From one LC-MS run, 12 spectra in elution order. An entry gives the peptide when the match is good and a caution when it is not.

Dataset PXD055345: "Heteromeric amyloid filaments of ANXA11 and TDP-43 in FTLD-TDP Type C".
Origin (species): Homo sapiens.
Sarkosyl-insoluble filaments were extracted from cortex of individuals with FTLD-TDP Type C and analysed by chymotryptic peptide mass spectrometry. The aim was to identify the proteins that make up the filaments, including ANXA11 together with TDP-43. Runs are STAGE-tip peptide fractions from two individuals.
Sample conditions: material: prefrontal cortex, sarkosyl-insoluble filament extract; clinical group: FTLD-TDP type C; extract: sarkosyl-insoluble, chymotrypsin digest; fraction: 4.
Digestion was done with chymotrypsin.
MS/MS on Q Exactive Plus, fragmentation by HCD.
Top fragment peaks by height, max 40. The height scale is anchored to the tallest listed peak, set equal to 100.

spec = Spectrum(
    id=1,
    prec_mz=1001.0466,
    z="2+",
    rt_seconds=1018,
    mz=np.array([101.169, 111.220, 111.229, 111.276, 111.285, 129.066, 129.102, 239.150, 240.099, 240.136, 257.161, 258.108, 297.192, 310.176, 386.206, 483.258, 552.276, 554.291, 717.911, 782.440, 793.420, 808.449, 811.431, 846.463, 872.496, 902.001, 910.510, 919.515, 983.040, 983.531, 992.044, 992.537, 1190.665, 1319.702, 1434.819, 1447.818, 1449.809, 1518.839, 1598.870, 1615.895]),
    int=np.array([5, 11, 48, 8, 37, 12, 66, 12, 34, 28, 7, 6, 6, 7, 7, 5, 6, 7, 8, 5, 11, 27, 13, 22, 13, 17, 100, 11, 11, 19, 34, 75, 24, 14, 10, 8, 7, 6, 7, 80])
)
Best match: (ac)-SQKPAKEGPRLSKNQKY (almost certain)
Monoisotopic mass: 2000.0803 Da | Explained intensity: 66% | Bonds covered: 10 of 16 | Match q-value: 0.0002
Interpreted peaks: y2 310.176 | y4 552.276 | y10 1190.665 | y11 1319.702 | y12 1447.818 | y13 1518.839 | y14 1615.895 | y14 2+ 808.449 | y15 2+ 872.496 | b2 258.108 | b3 386.206 | b4 483.258 | b5 554.291 | b7 811.431 | b13 1449.809 | b14 2+ 782.440 | b15 2+ 846.463 | b16 2+ 910.510 | y14-NH3 1598.870 | b2-H2O 240.099 | b7-H2O 793.420 | b16-NH3 2+ 902.001 | parent-H2O 2+ 992.044 | parent-NH3 2+ 992.537 | int QK 257.161 | int KPA 297.192

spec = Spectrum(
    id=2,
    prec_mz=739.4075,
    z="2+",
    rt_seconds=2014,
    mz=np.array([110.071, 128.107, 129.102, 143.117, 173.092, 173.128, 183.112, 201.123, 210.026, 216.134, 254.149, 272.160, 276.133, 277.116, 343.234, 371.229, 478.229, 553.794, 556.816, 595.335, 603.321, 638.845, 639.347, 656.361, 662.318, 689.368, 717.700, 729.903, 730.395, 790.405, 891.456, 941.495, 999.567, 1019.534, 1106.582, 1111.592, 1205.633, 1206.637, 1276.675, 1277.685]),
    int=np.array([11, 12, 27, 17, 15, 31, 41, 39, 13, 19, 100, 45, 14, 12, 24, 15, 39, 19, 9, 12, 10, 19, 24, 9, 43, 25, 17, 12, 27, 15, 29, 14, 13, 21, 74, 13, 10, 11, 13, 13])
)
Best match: no confident match

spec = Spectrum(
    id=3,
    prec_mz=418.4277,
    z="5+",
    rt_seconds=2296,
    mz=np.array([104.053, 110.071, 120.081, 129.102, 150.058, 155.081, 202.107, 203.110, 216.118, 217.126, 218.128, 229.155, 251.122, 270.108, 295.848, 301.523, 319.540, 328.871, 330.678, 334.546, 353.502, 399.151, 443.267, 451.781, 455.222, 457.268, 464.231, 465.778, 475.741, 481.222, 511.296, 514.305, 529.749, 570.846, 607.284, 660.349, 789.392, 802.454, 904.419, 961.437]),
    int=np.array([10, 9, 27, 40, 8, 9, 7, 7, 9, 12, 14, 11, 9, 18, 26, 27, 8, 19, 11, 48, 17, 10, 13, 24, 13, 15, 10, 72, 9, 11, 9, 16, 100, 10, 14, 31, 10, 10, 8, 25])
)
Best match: none found

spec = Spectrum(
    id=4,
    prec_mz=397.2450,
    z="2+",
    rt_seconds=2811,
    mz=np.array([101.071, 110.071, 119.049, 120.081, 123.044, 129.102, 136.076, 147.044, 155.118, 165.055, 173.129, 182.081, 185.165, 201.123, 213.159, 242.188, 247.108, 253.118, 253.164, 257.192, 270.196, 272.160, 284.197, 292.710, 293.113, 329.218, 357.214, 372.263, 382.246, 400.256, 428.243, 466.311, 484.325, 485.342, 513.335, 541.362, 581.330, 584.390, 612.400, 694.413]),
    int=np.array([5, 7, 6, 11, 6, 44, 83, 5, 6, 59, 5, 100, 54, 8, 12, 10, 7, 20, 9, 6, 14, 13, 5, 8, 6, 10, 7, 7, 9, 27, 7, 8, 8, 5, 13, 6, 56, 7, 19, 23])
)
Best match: VLKSLAY (highly likely)
Monoisotopic mass: 792.4745 Da | Explained intensity: 59% | Bonds covered: 4 of 6 | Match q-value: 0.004
Interpreted peaks: y1 182.081 | y2 253.118 | y5 581.330 | y6 694.413 | b2 213.159 | a2 185.165 | int SL-CO 173.129 | int SL 201.123 | int LK 242.188 | int SLA 272.160 | int LKS 329.218 | int KSLA 400.256 | immonium Y 136.076

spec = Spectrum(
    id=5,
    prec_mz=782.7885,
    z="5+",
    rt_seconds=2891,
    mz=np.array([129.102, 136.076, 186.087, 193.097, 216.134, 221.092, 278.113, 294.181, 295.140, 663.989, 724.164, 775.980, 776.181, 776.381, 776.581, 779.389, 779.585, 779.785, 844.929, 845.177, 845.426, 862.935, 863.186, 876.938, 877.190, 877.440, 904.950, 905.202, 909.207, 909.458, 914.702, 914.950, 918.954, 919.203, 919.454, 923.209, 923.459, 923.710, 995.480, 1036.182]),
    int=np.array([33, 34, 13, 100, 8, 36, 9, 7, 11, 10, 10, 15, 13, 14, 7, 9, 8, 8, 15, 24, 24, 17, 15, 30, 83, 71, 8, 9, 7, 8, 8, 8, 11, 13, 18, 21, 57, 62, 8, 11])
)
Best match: GYGQGAGTLSTDKGESLGIKHEEAPGHRPTTNPNASKF (about even)
Interpreted peaks: y2 294.181 | y18 2+ 995.480 | y18 3+ 663.989 | b2 221.092 | b3 278.113 | a2 193.097 | int GAG 186.087 | immonium Y 136.076

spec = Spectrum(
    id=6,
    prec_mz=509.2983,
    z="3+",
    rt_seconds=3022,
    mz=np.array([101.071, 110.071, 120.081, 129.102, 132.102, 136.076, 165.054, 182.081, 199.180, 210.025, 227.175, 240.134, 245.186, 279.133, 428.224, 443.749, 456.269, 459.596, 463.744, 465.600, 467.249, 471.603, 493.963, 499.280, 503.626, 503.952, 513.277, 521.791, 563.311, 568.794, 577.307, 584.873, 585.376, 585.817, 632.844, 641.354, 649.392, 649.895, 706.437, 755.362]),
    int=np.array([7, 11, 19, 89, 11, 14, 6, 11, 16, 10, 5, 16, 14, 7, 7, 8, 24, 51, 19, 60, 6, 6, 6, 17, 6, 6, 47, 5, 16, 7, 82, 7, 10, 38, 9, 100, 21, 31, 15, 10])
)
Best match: RASGRTPEAVQKLL (highly likely)
Monoisotopic mass: 1524.8736 Da | Explained intensity: 37% | Bonds covered: 6 of 13 | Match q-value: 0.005
Interpreted peaks: y1 132.102 | y2 245.186 | b8 2+ 428.224 | b9 2+ 463.744 | b10 2+ 513.277 | b11 2+ 577.307 | b12 2+ 641.354 | y2-H2O 227.175 | b11-NH3 2+ 568.794 | b12-NH3 2+ 632.844 | parent-NH3 3+ 503.626 | immonium Q 101.071

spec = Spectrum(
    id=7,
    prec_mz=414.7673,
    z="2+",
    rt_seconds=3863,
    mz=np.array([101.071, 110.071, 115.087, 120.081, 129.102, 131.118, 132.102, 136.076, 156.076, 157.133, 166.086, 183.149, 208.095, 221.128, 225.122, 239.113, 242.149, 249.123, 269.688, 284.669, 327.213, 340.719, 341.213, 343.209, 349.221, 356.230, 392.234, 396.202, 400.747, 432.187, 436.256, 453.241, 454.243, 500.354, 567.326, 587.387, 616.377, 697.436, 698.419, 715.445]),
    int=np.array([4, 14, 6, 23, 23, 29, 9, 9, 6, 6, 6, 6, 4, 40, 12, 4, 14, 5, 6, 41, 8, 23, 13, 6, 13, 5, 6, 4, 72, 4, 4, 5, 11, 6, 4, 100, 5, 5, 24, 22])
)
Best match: LQSVRIL (highly likely)
Monoisotopic mass: 827.5229 Da | Explained intensity: 36% | Bonds covered: 4 of 6 | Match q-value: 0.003
Interpreted peaks: y1 132.102 | y4 500.354 | y5 587.387 | y6 715.445 | b2 242.149 | b6 697.436 | b6 2+ 349.221 | y6-NH3 698.419 | b2-NH3 225.122 | b5-NH3 567.326 | int SVR 343.209 | immonium Q 101.071

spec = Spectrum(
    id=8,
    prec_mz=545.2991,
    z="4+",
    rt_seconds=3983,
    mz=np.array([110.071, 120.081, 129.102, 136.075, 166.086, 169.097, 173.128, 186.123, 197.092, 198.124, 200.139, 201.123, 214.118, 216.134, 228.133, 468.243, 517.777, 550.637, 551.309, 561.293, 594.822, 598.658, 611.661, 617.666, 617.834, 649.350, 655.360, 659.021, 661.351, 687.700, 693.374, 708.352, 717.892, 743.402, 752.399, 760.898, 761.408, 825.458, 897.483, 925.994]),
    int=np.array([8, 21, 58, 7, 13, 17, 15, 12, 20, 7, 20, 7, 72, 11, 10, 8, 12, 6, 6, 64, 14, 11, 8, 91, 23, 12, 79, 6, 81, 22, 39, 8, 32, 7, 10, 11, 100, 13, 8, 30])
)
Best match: no confident match

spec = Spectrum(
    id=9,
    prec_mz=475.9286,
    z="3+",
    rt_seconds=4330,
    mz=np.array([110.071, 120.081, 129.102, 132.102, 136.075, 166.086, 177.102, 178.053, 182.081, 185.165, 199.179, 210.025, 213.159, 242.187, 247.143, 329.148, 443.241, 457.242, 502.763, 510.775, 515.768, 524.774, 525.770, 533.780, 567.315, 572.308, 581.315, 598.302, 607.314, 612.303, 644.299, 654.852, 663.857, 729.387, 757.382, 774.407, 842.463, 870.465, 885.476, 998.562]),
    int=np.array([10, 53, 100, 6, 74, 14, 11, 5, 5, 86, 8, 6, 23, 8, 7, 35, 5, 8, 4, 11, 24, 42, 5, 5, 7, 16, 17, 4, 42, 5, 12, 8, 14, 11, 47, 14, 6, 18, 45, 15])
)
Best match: VLTEREGALKYF (almost certain)
Monoisotopic mass: 1424.7664 Da | Explained intensity: 44% | Bonds covered: 5 of 11 | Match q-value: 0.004
Interpreted peaks: y1 166.086 | y2 329.148 | y3 457.242 | y10 2+ 607.314 | y11 2+ 663.857 | b2 213.159 | y10-H2O 2+ 598.302 | y11-H2O 2+ 654.852 | a2 185.165 | int LK 242.187 | immonium F 120.081 | immonium Y 136.075

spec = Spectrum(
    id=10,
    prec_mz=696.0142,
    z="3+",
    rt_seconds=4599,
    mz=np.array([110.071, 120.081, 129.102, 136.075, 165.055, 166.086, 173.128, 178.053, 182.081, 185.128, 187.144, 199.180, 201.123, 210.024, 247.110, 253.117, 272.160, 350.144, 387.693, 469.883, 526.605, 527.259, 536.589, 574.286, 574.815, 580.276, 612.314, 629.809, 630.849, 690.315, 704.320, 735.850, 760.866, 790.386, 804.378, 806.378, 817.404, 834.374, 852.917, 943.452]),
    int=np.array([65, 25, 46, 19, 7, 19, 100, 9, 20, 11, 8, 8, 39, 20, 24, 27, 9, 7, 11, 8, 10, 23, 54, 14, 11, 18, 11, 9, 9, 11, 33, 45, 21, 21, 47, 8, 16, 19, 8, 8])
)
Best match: no reliable match

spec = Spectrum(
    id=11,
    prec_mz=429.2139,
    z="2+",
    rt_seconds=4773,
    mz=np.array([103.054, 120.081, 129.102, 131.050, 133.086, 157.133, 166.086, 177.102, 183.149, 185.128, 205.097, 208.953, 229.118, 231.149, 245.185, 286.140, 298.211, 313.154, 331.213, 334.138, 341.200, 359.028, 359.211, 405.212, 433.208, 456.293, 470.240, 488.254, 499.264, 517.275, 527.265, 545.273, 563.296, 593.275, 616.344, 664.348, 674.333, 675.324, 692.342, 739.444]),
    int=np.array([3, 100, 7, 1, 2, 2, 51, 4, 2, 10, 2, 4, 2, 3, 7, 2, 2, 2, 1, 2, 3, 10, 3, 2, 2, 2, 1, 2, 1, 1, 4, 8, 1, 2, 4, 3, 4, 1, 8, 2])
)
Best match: KMVEGFF (more likely than not)
Interpreted peaks: y1 166.086 | y2 313.154 | b3 359.211 | b4 488.254 | b5 545.273 | b6 692.342 | b3-H2O 341.200 | b4-H2O 470.240 | b5-H2O 527.265 | b6-H2O 674.333 | a3 331.213 | a6 664.348 | int GF-CO 177.102 | int GF 205.097 | int VE 229.118 | int VEG 286.140 | int EGF 334.138 | int VEGF 433.208 | immonium F 120.081

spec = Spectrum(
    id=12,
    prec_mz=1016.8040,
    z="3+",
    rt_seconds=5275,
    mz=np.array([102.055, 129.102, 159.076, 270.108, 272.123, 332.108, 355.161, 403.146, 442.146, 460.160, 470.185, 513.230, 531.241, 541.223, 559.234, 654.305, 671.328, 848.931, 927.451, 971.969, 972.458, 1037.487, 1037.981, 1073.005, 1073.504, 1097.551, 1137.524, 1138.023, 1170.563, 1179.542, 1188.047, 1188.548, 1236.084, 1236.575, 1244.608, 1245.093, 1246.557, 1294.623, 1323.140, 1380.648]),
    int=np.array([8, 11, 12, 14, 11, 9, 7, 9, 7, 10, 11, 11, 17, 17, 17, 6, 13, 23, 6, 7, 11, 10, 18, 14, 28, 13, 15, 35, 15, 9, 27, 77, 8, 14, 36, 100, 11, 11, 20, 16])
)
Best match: not identified